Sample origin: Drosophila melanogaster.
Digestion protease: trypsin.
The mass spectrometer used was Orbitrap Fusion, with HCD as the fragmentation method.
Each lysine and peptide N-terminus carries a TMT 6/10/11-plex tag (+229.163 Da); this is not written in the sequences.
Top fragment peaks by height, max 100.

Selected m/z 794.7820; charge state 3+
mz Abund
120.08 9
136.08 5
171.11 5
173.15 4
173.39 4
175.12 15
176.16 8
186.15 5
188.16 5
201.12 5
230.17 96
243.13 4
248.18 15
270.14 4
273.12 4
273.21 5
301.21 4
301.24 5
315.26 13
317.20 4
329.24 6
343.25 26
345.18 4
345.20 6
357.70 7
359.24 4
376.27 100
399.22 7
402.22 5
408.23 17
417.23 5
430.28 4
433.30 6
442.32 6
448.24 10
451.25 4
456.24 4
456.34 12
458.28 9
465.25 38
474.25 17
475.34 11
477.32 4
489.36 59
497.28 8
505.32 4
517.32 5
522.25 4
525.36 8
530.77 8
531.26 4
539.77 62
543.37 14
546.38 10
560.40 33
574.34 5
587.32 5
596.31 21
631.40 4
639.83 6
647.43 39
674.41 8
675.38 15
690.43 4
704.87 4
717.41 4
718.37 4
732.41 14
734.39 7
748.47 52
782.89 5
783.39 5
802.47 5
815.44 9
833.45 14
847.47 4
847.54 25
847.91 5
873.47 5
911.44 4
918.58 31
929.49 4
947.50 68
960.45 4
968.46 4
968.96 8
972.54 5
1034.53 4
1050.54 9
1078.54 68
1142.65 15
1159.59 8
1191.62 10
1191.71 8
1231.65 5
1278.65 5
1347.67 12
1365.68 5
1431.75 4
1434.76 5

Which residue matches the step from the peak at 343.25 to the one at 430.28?
Observed 87.03, residue mass 87.03, matched to serine (S).

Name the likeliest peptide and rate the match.
LSSGTGTNMISSVAVTSAIK
Conf.: near certain, 99%
Alternative assignments: none

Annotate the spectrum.
internal-VA at 171.11 | internal-IS at 201.12 | intact tag at 230.17 | internal-GTN at 273.12 | a(1) at 315.26 | b(1) at 343.25 | internal-SSVA at 345.18 | y(1) at 376.27 | b(2) at 430.28 | y(2) at 489.36 | b(3) at 517.32 | y(3)-NH3 at 543.37 | y(3) at 560.40 | b(4) at 574.34 | y(4) at 647.43 | b(5) at 675.38 | b(6) at 732.41 | y(5) at 748.47 | b(7)-H2O at 815.44 | b(7) at 833.45 | y(6) at 847.54 | y(7) at 918.58 | b(8)-H2O at 929.49 | b(8) at 947.50 | a(9) at 1050.54 | b(9) at 1078.54 | b(10) at 1191.62 | y(10) at 1191.71 | b(11) at 1278.65 | b(12)-H2O at 1347.67 | b(12) at 1365.68

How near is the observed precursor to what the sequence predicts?
The calculated m/z equals 794.7820; accordingly, the error equals 0.0 ppm.

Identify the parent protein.
MIP22305p (PR72, Q9I7J1), residues 19 to 38; number of other genes with the same peptide: 1.

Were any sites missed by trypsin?
The peptide contains none.

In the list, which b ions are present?
b1, b2, b3, b4, b5, b6, b7, b8, b9, b10, b11 and b12.